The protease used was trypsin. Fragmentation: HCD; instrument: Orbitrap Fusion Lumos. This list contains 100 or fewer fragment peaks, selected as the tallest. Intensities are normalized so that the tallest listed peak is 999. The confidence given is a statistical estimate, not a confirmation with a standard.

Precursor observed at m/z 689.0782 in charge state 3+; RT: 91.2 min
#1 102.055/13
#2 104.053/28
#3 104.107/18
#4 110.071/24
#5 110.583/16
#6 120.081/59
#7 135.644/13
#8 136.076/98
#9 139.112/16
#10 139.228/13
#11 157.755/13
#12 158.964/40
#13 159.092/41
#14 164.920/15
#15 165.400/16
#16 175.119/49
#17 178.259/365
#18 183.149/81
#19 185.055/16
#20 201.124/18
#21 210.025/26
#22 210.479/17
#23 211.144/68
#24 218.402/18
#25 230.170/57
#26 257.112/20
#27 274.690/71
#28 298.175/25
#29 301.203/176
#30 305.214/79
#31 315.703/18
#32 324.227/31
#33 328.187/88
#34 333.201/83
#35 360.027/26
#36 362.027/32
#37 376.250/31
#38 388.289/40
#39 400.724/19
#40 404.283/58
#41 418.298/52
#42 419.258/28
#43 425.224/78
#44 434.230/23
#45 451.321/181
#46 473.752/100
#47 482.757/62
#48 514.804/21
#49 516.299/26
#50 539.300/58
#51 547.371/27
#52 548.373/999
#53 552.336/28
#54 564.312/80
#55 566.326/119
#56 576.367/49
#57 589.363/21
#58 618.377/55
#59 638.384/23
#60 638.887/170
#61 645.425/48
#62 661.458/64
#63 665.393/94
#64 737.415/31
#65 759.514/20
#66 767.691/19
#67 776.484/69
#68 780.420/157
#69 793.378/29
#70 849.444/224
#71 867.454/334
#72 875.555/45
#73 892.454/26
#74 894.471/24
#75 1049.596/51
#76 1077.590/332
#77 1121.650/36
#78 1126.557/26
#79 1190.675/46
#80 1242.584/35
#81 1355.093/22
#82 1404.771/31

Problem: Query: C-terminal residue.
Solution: Lysine, i.e. K.

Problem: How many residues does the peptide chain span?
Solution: It contains 13 residues.

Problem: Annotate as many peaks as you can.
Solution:
451.32,y1 +K(tmtpro)
548.37,y2 +P
274.69,y2 2+
661.46,y3 +I
776.48,y4 +D
875.56,y5 +V
419.26,b1 +(tmtpro)-N
566.33,b2 +F
665.39,b3 +V
780.42,b4 +D
867.45,b5 +S
1077.59,b7 +PI
1190.68,b8 +I
1404.77,b10 +VD
849.44,b5-H2O
1049.60,a7
183.15,internal PI-CO
211.14,internal PI
298.18,internal SPI
324.23,internal PII
328.19,internal IVD
120.08,immonium F
305.21,intact tag

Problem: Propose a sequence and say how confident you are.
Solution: (tmtpro)-NFVDSPIIVDIPK(tmtpro)
Confidence: 99%

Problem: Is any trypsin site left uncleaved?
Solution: Missed sites: 0.

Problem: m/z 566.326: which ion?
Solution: At m/z 566.326 the ion is b2, which denotes the first 2 residues (NF), charge 1+.

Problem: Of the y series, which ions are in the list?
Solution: y1, y2, y3, y4 and y5.